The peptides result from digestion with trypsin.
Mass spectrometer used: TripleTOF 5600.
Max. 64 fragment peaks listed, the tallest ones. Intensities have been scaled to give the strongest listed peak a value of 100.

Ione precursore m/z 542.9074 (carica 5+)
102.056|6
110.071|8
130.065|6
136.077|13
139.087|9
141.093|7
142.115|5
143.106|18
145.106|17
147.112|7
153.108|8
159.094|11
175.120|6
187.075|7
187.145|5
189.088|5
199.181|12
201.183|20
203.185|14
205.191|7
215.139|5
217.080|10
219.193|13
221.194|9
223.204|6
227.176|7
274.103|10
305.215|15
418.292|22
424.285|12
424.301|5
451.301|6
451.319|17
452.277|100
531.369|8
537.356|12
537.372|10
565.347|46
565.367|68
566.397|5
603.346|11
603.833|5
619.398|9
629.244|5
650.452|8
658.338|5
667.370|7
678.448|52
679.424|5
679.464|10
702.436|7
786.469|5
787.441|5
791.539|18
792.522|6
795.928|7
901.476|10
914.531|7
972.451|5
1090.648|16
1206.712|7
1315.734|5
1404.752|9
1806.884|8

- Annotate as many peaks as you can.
  102.056 immonium E; 187.145 int(IT-CO); 189.088 int(TD-CO); 199.181 int(LI-CO); 215.139 int(IT); 217.080 int(TD); 227.176 int(LI); 274.103 int(TDG); 424.285 a1; 451.319 y1; 452.277 b1; 537.372 a2; 565.367 b2; 603.346 y8^2; 619.398 y3; 650.452 a3; 667.370 y9^2; 678.448 b3; 791.539 b4; 795.928 y12^2; 1090.648 y7; 1315.734 y9-H2O; 1404.752 y10; 1806.884 y14

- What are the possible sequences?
  #1 [+304.2054]-FLILITDGEAQDSVREPAK[+304.2054] (confidence 0.99)

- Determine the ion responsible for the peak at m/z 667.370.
  mz=667.370; ion=y9^2; description=the last 9 residues (QDSVREPAK), charge 2+

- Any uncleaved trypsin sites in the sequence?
  1 missed, following R15.